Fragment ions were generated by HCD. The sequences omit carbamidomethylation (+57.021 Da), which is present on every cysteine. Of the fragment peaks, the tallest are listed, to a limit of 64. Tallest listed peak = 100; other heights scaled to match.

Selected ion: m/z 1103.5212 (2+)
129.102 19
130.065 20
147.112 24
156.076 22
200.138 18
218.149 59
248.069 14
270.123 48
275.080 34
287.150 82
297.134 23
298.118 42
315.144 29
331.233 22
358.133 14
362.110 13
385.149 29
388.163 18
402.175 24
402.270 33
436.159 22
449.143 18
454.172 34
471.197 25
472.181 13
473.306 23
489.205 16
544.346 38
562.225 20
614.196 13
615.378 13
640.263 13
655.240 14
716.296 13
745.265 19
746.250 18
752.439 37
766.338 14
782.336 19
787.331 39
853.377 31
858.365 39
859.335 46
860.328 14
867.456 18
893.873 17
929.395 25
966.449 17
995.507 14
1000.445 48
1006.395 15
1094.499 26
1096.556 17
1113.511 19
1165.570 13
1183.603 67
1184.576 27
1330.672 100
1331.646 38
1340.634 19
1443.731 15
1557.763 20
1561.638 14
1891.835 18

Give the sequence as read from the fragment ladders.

The precursor at m/z 1103.5212 with charge 2+ has a neutral mass of 2205.028 Da.

y series from the C-terminal end, starting value H2O + H+ (19.018):
y1 147.112: +128.094 = K
y2 218.149: +71.037 = A
y3 331.233: +113.084 = L/I
y4 402.270: +71.037 = A
y5 473.306: +71.036 = A
y6 544.346: +71.040 = A
y7 615.378: +71.032 = A
y8 752.439: +137.061 = H
y9 867.456: +115.017 = D
y11 1096.556: +229.100 = perhaps Q + T (order unknown)
y12 1183.603: +87.047 = S
y13 1330.672: +147.069 = F
Last y ion to whole peptide (MH+): 875.36 = a gap, not read here

In the b series, reading runs from the N-terminus and begins at a proton (1.007):
b2 315.144: +314.137 = perhaps Q + W (order unknown)
b3 402.175: +87.031 = S
b4 489.205: +87.030 = S

b 489.205 plus y 1330.672 differs from the neutral mass plus two protons by 387.17 = a gap, not read here

Together the steps give [314.137 Da]SS[387.17 Da]FS[229.100 Da]DHAAAALAK, with each open stretch written as its mass. I and L are not distinguished.

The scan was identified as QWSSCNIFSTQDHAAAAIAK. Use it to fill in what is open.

314.137: QW, 314.138 by calculation
387.17: C[Carbamidomethyl]NI, 387.158 by calculation
229.100: TQ, 229.106 by calculation
The peptide's calculated mass is 2205.027 Da.

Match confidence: secure, 99%
Marked peaks: 129.10: y(1)-H2O, 147.11: y(1), 200.14: y(2)-H2O, 218.15: y(2), 248.07: int SC, 275.08: int CN, 287.15: a(2), 297.13: b(2)-H2O, 298.12: b(2)-NH3, 315.14: b(2), 331.23: y(3), 362.11: int SCN, 385.15: b(3)-NH3, 388.16: int CNI, 402.18: b(3), 402.27: y(4), 449.14: int SSCN, 471.20: b(4)-H2O, 472.18: b(4)-NH3, 473.31: y(5), 489.21: b(4), 544.35: y(6), 615.38: y(7), 745.27: b(6)-H2O, 746.25: b(6)-NH3, 752.44: y(8), 787.33: b(13)-H2O 2+, 859.34: b(7)-NH3, 867.46: y(9), 893.87: b(16)-H2O 2+, 929.40: b(17)-H2O 2+, 1006.40: b(8)-NH3, 1094.50: p-H2O 2+, 1096.56: y(11), 1183.60: y(12), 1330.67: y(13)